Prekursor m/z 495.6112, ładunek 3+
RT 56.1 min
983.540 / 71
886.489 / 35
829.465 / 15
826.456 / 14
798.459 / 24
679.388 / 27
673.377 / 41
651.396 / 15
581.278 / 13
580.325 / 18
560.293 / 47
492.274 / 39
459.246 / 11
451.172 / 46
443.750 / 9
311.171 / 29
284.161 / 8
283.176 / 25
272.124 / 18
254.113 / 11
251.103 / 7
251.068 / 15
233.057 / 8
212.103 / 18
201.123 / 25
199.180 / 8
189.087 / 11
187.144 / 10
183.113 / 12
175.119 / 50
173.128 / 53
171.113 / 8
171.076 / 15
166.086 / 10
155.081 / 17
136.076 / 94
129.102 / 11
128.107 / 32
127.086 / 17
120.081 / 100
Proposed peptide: VTSTLPGGVITFHR [99%]
Mods: none
Monoisotopic mass: 1483.8147 Da
Precursor error: -2.0 ppm
Matched intensity: 59%
Backbone bonds with an ion: 8 of 13
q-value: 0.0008
From protein: poly(ADP-ribose) glycohydrolase (PTSG_05859, F2UD00)
Residues: 342-355
Measured neutral mass: 1483.812 Da
Assignments:
983.540 / 71 <y(9)>
886.489 / 35 <y(8)>
829.465 / 15 <y(7)>
826.456 / 14 <n/a>
798.459 / 24 <n/a>
679.388 / 27 <n/a>
673.377 / 41 <y(5)>
651.396 / 15 <n/a>
581.278 / 13 <n/a>
580.325 / 18 <n/a>
560.293 / 47 <y(4)>
492.274 / 39 <y(9) 2+>
459.246 / 11 <y(3)>
451.172 / 46 <n/a>
443.750 / 9 <y(8) 2+>
311.171 / 29 <internal-PGGV>
284.161 / 8 <n/a>
283.176 / 25 <n/a>
272.124 / 18 <n/a>
254.113 / 11 <n/a>
251.103 / 7 <n/a>
251.068 / 15 <n/a>
233.057 / 8 <n/a>
212.103 / 18 <internal-PGG>
201.123 / 25 <b(2)>
199.180 / 8 <n/a>
189.087 / 11 <internal-TS>
187.144 / 10 <n/a>
183.113 / 12 <b(2)-H2O>
175.119 / 50 <y(1)>
173.128 / 53 <a(2)>
171.113 / 8 <n/a>
171.076 / 15 <internal-TS-H2O>
166.086 / 10 <n/a>
155.081 / 17 <internal-PG>
136.076 / 94 <n/a>
129.102 / 11 <n/a>
128.107 / 32 <n/a>
127.086 / 17 <internal-PG-CO>
120.081 / 100 <Imm-F>

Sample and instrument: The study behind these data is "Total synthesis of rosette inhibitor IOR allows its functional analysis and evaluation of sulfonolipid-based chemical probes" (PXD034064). The study examines the function and protein binding partners of the bacterial sulfonolipid IOR-1A, an inhibitor of rosette formation in the choanoflagellate Salpingoeca rosetta. Synthetic photoaffinity IOR probes were applied to live cells or lysates of S. rosetta and of the bacteria Algoriphagus machipongonensis and Echinicola pacifica. After UV crosslinking, probe-bound proteins were enriched and identified by chemical proteomics. Proteolytic enzyme: trypsin.